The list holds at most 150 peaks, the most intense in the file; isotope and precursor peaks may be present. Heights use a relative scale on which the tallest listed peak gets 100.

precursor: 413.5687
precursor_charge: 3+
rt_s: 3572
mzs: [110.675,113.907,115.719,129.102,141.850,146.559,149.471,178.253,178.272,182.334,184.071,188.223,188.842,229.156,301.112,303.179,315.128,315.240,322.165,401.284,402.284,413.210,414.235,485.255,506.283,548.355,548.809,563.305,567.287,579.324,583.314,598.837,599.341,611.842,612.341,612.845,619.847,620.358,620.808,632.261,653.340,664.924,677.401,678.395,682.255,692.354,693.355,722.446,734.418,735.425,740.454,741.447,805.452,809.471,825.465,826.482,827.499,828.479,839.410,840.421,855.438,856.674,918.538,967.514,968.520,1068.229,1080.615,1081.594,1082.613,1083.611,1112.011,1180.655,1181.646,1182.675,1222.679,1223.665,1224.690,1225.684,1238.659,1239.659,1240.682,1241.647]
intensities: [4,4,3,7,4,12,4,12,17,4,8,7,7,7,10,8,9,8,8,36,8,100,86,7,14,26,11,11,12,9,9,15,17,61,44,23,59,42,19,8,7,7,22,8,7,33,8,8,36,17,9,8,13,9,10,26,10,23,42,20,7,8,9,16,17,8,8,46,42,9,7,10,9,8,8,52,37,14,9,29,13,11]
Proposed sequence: AAIKFEGAIYR
Posterior probability: 0.99
Modifications: none
Matched intensity: 33%
Bond coverage: 9 of 10
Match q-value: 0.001
Protein: Trifunctional purine biosynthetic protein adenosine-3 (GART, P22102)
Location: 408-418
Protein's organism: Homo sapiens
Neutral mass: 1237.684 Da
Fragment ions: 322.165 = z(2) | 401.284 = c(4) | 402.284 = c(4) M+1 | 506.283 = z(4) | 548.355 = c(5) | 548.809 = y(9)++ | 563.305 = z(5) | 579.324 = y(5) | 619.847 = p++ | 677.401 = c(6) | 692.354 = z(6) | 693.355 = z(6)+H | 734.418 = c(7) | 735.425 = c(7) M+1 | 805.452 = c(8) | 839.410 = z(7) | 840.421 = z(7)+H | 855.438 = y(7) | 918.538 = c(9) | 967.514 = z(8) | 968.520 = z(8)+H | 1080.615 = z(9) | 1081.594 = c(10)

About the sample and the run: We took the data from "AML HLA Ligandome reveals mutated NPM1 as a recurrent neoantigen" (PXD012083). The sample material stems from Homo sapiens. Sample details: clinical group: acute myeloid leukemia; extract: HLA-bound peptides (immunoprecipitation). The samples were not digested with a protease. Fragmented using EThcD.